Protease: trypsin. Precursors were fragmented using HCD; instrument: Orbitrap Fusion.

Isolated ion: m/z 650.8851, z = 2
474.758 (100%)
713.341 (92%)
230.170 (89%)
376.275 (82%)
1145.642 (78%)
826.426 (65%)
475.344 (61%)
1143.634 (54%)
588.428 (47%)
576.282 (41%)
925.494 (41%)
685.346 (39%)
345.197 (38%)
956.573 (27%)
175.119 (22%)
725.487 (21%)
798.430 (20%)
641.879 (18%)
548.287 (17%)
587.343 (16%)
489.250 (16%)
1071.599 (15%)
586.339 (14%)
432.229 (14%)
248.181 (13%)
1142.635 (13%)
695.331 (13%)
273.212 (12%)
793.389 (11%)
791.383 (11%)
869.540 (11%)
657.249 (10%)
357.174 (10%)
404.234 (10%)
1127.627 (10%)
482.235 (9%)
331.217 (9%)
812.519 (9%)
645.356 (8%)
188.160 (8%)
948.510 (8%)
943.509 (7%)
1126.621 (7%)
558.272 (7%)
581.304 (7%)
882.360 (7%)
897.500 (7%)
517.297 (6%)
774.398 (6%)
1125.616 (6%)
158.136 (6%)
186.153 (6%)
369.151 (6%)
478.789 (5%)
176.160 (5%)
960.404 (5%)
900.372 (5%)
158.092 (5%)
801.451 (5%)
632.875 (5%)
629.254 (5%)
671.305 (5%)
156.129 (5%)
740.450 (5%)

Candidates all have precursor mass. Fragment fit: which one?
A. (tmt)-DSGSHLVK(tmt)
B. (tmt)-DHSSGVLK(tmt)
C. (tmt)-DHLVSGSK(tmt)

Answer A: (tmt)-DSGSHLVK(tmt). For the b and y ions, the match counts are 16 for A, 8 for B and 5 for C.

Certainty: 0.99
Ions assigned: 376.275 [y1]; 475.344 [y2]; 588.428 [y3]; 725.487 [y4]; 812.519 [y5]; 869.540 [y6]; 956.573 [y7]; 478.789 [y7²⁺]; 345.197 [b1]; 432.229 [b2]; 489.250 [b3]; 576.282 [b4]; 713.341 [b5]; 357.174 [b5²⁺]; 826.426 [b6]; 925.494 [b7]; 558.272 [b4-H2O]; 695.331 [b5-H2O]; 404.234 [a2]; 548.287 [a4]; 685.346 [a5]; 798.430 [a6]; 897.500 [a7]; 641.879 [precursor-H2O²⁺]; 369.151 [int(SGSH)]; 230.170 [intact tag]